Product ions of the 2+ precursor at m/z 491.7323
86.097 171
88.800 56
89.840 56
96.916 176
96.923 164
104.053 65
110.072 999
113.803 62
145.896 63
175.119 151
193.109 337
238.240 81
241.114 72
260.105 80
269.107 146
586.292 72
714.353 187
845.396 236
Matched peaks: 175.119 y1 | 586.292 y4 | 714.353 y5 | 845.396 y6 | 269.107 b2 | 241.114 a2 | 260.105 int MQ | 104.053 immonium M | 110.072 immonium H
Proposed peptide: HMQTFYR
Probability correct: 99%
Not ruled out: -
Molecular formula: C44H63N13O11S
Precursor error: +1.0 ppm
Matched intensity: 63%
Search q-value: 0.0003
Residues whose order the peaks leave open: T4-Y6

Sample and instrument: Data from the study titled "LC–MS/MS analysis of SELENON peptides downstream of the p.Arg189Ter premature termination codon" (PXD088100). The material is from Homo sapiens. Sample conditions: strain: HEK293; material: cultured cells; genotype: expressing SELENON R189* nonsense variant (FLAG-tagged); treatment: sodium selenite; dose: 1 µM; extract: FLAG immunoprecipitation, gel-separated. Proteolytic enzyme: trypsin. Which instrument and fragmentation? Q Exactive and HCD.